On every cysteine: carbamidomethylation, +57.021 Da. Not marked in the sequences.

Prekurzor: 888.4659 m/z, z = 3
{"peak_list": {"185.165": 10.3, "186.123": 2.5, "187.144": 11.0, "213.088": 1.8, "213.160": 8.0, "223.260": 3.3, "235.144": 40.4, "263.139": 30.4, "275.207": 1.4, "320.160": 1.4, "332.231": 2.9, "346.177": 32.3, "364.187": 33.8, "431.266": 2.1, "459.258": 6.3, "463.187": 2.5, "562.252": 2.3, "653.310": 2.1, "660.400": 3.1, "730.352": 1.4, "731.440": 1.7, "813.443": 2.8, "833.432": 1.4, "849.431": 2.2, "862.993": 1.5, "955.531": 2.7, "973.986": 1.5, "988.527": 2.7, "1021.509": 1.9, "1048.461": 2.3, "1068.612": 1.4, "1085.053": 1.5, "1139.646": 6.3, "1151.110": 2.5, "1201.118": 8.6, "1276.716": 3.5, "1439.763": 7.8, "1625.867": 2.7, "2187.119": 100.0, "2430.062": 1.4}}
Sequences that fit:
- YVTLPDSYVSVYHALSHAGASIGKK [0.99]
PTMs: none
Chemical formula: C122H187N31O36
Calculated monoisotopic mass: 2662.3755 Da
Precursor mass error: +0.1 ppm
Protein: CTP synthase (pyrG, A0A060HNG8)
Protein positions: 308-332
Observed mass: 2662.376 Da
Residues whose order the peaks leave open: Y1-V2, P5-V9, S10-V11, S16-H17, G19-I22
Peak labels: [(275.207, "y2"), (332.231, "y3"), (660.400, "y7"), (731.440, "y8"), (955.531, "y10"), (1068.612, "y11"), (1139.646, "y12"), (1276.716, "y13"), (1439.763, "y14"), (1625.867, "y16"), (813.443, "y16(2+)"), (2187.119, "y21"), (1201.118, "y23(2+)"), (263.139, "b2"), (364.187, "b3"), (1085.053, "y21-H2O(2+)"), (346.177, "b3-H2O"), (459.258, "b4-H2O"), (235.144, "a2"), (186.123, "int. GK"), (213.088, "int. PD"), (562.252, "int. PDSYV")]

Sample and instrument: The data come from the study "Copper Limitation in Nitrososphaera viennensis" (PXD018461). The origin of the sample is Nitrososphaera viennensis EN76. Experimental condition: strain: EN76; material: cells; treatment: copper limitation (TETA chelator); time: 13 days; extract: TRIzol protein extract. Proteins were cut into peptides with trypsin. Acquisition was done on Q Exactive Plus. Charge deconvolution was applied to those fragments whose charge was readable.